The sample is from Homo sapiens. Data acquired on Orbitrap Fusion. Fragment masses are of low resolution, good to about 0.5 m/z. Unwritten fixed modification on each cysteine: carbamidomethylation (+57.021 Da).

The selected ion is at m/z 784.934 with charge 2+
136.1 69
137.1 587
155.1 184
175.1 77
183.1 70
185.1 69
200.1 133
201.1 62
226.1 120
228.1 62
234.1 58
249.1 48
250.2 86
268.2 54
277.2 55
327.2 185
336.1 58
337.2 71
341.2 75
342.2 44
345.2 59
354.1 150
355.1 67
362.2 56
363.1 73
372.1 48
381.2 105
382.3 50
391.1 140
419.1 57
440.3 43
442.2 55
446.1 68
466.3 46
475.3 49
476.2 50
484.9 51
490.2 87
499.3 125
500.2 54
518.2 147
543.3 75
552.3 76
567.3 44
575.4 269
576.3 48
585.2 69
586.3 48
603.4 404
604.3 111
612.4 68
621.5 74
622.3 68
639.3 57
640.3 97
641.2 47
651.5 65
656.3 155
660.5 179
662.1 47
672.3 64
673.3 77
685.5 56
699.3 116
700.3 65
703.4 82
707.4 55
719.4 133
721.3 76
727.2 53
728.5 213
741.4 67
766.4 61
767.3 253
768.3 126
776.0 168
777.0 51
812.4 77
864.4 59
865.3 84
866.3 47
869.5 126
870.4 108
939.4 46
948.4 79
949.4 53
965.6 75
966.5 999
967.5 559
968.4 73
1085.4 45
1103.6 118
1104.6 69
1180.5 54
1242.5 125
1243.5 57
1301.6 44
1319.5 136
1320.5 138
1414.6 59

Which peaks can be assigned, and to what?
{"155.1": "y1", "226.1": "y2", "327.2": "y3", "442.2": "y4", "499.3": "y5", "612.4": "y6", "699.3": "y7", "812.4": "y8", "869.5": "y9", "966.5": "y10", "1103.6": "y11", "552.3": "y11(2+)", "1319.5": "y13", "660.5": "y13(2+)", "728.5": "y14(2+)", "250.2": "b2", "337.2": "b3", "466.3": "b4", "603.4": "b5", "1242.5": "b12", "137.1": "y1-H2O", "948.4": "y10-H2O", "1301.6": "y13-H2O", "719.4": "y14-H2O(2+)", "585.2": "b5-H2O", "939.4": "b9-H2O", "575.4": "a5", "672.3": "a6", "776.0": "prec-H2O(2+)", "500.2": "y5 13C", "604.3": "b5 13C", "967.5": "y10 13C", "1104.6": "y11 13C", "1243.5": "b12 13C", "1320.5": "y13 13C"}

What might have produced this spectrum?
IK(+8)SEHPGLSIGDTAK(+8)
Assignment confidence: high